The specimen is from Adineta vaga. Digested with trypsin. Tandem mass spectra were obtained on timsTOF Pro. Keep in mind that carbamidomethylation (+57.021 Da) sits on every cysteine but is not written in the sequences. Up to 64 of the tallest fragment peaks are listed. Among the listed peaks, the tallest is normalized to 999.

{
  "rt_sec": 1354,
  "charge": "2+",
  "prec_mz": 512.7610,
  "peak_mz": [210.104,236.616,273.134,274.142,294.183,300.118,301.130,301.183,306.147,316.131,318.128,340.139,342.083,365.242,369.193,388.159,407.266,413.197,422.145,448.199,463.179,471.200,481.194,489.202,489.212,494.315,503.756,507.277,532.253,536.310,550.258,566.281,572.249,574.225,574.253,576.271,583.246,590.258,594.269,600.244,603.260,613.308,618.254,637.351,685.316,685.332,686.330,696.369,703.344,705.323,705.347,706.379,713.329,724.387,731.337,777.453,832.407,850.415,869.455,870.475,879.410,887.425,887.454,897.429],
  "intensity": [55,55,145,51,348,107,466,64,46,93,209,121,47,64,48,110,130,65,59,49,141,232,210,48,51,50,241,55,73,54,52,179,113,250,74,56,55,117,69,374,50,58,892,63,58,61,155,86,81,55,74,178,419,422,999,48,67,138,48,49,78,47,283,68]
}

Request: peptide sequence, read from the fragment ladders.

Given a precursor m/z of 512.7610 and a charge of 2+, the neutral mass equals 1023.507 Da.

The y series goes from the C-terminus, and its starting value is water plus a proton (19.018):
y2 294.183: +275.165 = a mass that would fit F + K
y3 407.266: +113.083 = L/I
y4 536.310: +129.044 = E
y5 637.351: +101.041 = T
y6 724.387: +87.036 = S
y7 887.454: +163.067 = Y
From the last y ion to the whole peptide (MH+): 137.06 = H

b ions, from the N-terminus, starting at a proton (1.007):
b2 301.130: +300.123 = a mass that would fit H + Y, or N + W
b3 388.159: +87.029 = S
b4 489.212: +101.053 = T
b5 618.254: +129.042 = E
b6 731.337: +113.083 = L/I
Taking water and the last b ion from MH+ leaves 275.17 = a mass that would fit F + K

So far the sequence reads HYSTEL(275.165 Da), with masses in place of the unread parts. Read L as L or I.

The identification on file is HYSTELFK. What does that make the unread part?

275.165 Da is FK, whose residues add up to 275.163.
Calculated mass 1023.503 Da; observed 1023.507 Da.

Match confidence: confident
Interpreted peaks:
y2: 294.183
y3: 407.266
y4: 536.310
y5: 637.351
y6: 724.387
y7: 887.454
b2: 301.130
b3: 388.159
b4: 489.212
b5: 618.254
b6: 731.337
y6-18: 706.379
b4-18: 471.200
b5-18: 600.244
b6-18: 713.329
a2: 273.134
a5: 590.258
a6: 703.344
prec-18^2: 503.756
int(YSTE): 481.194